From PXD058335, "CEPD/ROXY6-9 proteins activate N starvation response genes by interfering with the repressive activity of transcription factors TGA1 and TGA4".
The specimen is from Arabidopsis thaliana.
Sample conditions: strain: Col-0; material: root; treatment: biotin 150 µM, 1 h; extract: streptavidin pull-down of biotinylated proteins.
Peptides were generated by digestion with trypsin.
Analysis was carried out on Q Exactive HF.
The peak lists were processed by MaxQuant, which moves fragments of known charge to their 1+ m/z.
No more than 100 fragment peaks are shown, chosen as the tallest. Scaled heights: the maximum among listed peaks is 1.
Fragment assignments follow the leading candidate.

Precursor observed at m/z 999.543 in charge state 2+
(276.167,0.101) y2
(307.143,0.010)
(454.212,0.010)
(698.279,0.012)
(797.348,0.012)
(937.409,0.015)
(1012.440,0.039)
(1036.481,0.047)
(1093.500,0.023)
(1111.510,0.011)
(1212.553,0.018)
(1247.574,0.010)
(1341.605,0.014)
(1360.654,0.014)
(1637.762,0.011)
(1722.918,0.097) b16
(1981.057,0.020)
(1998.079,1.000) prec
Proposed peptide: VLGLC[Carbamidomethyl]LSAALNRPLEDTR
Confidence in the match: 60%
Close rivals: something else (40%)
Neutral mass: 1997.071 Da